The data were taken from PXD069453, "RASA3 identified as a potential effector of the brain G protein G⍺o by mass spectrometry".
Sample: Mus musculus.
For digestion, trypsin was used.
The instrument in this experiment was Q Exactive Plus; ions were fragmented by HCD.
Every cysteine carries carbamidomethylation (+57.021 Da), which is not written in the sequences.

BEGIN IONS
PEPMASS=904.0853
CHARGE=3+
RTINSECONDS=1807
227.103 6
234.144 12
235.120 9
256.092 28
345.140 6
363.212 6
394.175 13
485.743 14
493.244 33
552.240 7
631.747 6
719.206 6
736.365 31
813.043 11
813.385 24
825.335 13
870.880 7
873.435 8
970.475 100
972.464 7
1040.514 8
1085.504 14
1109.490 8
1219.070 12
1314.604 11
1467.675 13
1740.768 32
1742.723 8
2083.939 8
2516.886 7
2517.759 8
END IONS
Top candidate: GSEPSTEHSQKEVTQDPHKDVCSK [probable]
Modifications: only the fixed ones; Monoisotopic mass: 2709.2300 Da; Source protein: Ankyrin-2 (Ank2, Q8C8R3); Protein positions: 2262-2285; Species: Mus musculus
What each peak is: 227.103 = internal EP, 234.144 = y2, 235.120 = internal PH, 256.092 = b3-H2O, 345.140 = internal TQD, 363.212 = internal PHK, 394.175 = y3, 485.743 = y8^2, 493.244 = y4, 552.240 = internal PSTEH, 736.365 = y6, 825.335 = b8, 870.880 = b16^2, 970.475 = y8, 1085.504 = y9, 1109.490 = b20^2, 1219.070 = y21^2, 1314.604 = y11, 1740.768 = b16